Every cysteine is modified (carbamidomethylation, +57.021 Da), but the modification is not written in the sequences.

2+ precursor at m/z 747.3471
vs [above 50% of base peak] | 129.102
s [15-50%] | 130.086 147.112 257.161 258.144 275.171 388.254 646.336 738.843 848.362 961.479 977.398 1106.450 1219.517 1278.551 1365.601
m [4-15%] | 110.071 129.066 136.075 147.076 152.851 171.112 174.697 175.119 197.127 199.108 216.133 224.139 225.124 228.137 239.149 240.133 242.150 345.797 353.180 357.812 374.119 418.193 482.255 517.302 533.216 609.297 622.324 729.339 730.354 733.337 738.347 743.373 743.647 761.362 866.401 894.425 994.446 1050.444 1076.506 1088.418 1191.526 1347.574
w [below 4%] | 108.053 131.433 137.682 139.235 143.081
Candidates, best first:
1. KSSDDSLDEELQK - 90%
Modified residues: none
Precursor error: -6.5 ppm
Bonds covered: 11 of 12
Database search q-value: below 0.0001
Measured neutral mass: 1492.680 Da
Peak assignments:
- 129.102: y1-H2O
- 1365.601: y12
- 1106.450: b10
- 258.144: y2-NH3
- 147.112: y1
- 848.362: b8
- 646.336: y5
- 257.161: y2-H2O
- 130.086: y1-NH3
- 1278.551: y11
- 977.398: b9
- 1219.517: b11
- 738.843: precursor-NH3^2+
- 275.171: y2
- 388.254: y3
- 961.479: y8
- 1076.506: y9
- 517.302: y4
- 374.119: int(DEE)
- 418.193: b4
- 761.362: y6
- 733.337: b7
- 738.347: precursor-H2O^2+
- 1347.574: b12
- 242.150: int(LQ)
- 216.133: b2
- 533.216: b5
- 1088.418: b10-H2O
- 1191.526: y10
- 199.108: b2-NH3

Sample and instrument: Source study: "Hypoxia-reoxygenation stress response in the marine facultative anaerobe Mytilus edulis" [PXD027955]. The sample comes from Mytilus edulis. Sample details: material: digestive gland mitochondria; extract: phosphoprotein enrichment; treatment: hypoxia-reoxygenation (10 min anoxia, 15 min reoxygenation). Digestion was done with trypsin. Which instrument? Q Exactive.